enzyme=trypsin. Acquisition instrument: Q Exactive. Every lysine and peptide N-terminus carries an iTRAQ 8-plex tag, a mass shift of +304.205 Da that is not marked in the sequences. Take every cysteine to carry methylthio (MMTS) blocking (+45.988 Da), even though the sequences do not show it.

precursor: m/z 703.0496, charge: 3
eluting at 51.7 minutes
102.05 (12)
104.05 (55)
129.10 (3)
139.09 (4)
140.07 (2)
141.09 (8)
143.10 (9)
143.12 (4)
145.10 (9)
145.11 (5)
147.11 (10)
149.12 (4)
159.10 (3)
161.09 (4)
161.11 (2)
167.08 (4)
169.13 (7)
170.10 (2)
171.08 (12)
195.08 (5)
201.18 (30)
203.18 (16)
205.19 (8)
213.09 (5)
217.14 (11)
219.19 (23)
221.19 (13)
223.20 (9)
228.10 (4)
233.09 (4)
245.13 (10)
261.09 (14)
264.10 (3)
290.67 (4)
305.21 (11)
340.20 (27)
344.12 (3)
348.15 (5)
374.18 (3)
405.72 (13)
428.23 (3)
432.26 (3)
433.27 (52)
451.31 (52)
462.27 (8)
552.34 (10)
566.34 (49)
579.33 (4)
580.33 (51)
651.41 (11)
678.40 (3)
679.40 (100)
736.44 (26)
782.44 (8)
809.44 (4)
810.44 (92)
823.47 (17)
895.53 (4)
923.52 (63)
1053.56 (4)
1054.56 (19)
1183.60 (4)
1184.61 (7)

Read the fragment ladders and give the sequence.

Neutral mass 2106.127 Da (precursor m/z 703.0496, 3+).

Reading from the C-terminal end, the y series starts at water plus a proton (19.018):
y1 451.31: +432.29 = K(+304.21)
y2 566.34: +115.03 = D
y4 736.44: +170.10 = a mass that would fit A + V, or G + L/I
y5 823.47: +87.03 = S
y7 1053.56: +230.09 = a mass that would fit E + T, or M + V
y8 1184.61: +131.05 = M
MH+ minus the last y ion: 922.52 = an unread stretch

b ladder as read from the N-terminus, with a proton (1.007) as the base:
b1 433.27: +432.26 = Q with the terminal +304.21
b2 580.33: +147.06 = F
b3 679.40: +99.07 = V
b4 810.44: +131.04 = M
b5 923.52: +113.08 = L/I
b6 1054.56: +131.04 = M
b7 1183.60: +129.04 = E

Between the cleavages of b 1183.60 and y 823.47, by the precursor mass: 101.07 = T

Partial sequence: QFVMLMETS[170.10]DK. Any L could be I.

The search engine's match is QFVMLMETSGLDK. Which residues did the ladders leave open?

The gap of 170.10 is GL, calculated 170.106.
Whole peptide: calculated 2106.131 Da, measured 2106.127.

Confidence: 0.99
Peak labels: 451.31 (y1), 566.34 (y2), 736.44 (y4), 823.47 (y5), 1053.56 (y7), 1184.61 (y8), 433.27 (b1), 580.33 (b2), 679.40 (b3), 810.44 (b4), 923.52 (b5), 1054.56 (b6), 1183.60 (b7), 552.34 (a2), 651.41 (a3), 782.44 (a4), 895.53 (a5), 217.14 (internal-ML-CO), 233.09 (internal-ME-CO), 245.13 (internal-ML), 261.09 (internal-ME), 102.05 (Imm-E), 104.05 (Imm-M), 305.21 (cleaved tag)